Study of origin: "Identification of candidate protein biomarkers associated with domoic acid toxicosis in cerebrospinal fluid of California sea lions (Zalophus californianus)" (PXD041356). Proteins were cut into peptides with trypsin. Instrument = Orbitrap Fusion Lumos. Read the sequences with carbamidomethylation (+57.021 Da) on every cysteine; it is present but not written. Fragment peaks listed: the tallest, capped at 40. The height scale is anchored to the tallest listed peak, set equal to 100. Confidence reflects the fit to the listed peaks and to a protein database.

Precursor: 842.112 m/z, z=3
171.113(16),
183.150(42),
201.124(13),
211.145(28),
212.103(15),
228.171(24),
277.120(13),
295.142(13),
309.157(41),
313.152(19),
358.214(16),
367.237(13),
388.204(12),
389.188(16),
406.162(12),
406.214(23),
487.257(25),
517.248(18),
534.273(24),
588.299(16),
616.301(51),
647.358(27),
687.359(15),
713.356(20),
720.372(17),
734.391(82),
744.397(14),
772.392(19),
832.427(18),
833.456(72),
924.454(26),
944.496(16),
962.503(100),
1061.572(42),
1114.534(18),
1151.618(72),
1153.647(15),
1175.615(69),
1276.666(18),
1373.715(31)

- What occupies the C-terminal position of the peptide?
  Lysine (K)

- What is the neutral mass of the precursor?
  The expression (m/z − 1.00728) × 3 evaluates to 2523.314 Da.

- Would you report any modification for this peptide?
  No.

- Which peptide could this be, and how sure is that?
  {"VKPIFEEPPNPTNVEVSLQQMK": "high, 99%"}

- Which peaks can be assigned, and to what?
  406.214	y3
534.273	y4
647.358	y5
734.391	y6
833.456	y7
962.503	y8
1061.572	y9
1175.615	y10
1276.666	y11
1373.715	y12
687.359	y12^2
228.171	b2
1151.618	b10
388.204	y3-H2O
389.188	y3-NH3
517.248	y4-NH3
944.496	y8-H2O
832.427	y15-H2O^2
211.145	b2-NH3
201.124	int. SL
212.103	int. PN
277.120	int. FE
295.142	int. NPT-H2O
309.157	int. PPN
313.152	int. NPT
358.214	int. PIF
406.162	int. FEE
487.257	int. PIFE
616.301	int. PIFEE
713.356	int. PIFEEP

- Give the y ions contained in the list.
  y3, y4, y5, y6, y7, y8, y9, y10, y11 and y12.

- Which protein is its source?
  Tropomodulin-2 (TMOD2, A0A6J2B3L9), residues 172 to 193.